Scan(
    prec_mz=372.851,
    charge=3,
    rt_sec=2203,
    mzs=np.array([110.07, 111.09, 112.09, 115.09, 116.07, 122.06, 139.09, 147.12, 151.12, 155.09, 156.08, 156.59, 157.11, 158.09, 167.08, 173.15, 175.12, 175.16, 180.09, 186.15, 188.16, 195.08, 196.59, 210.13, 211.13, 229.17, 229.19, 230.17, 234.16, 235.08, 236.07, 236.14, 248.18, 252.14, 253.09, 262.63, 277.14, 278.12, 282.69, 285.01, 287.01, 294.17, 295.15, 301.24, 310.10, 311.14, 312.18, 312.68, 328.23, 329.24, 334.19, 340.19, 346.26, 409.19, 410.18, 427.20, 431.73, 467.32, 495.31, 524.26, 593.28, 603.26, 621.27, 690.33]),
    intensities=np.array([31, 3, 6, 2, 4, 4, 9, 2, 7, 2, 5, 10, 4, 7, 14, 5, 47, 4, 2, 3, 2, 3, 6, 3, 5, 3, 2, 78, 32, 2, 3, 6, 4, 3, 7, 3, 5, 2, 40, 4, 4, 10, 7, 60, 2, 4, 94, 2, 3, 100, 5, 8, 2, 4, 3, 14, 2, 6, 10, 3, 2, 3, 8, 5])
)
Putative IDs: {"[TMT6plex]-VPS[Phospho]PDHR": 0.99}
Molecular formula: C42[13C]4H75N13[15N]O16P
Share of listed intensity explained: 68%
From protein: Pre-mRNA-splicing factor 38A (PRPF38A, Q8NAV1)
Residues: 207-213
Precursor neutral mass: 1115.531 Da
Ions assigned:
* 175.12 = y1
* 312.18 = y2
* 156.59 = y2++
* 427.20 = y3
* 524.26 = y4
* 262.63 = y4++
* 329.24 = b1
* 157.11 = y1-H2O
* 158.09 = y1-NH3
* 294.17 = y2-H2O
* 295.15 = y2-NH3
* 409.19 = y3-H2O
* 410.18 = y3-NH3
* 495.31 = b3-H3PO4
* 301.24 = a1
* 340.19 = parent-H3PO4+++
* 253.09 = int(DH)
* 110.07 = immonium H
* 112.09 = immonium R-NH3
* 230.17 = whole tag

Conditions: The sample analysed here came from Homo sapiens. Sample details: material: biliary tract cancer cells; strain: KKU-100; time: 15 min; extract: Fe(III)-IMAC phosphopeptide enrichment. Protease for the digest: trypsin. The mass spectrometer was Q Exactive.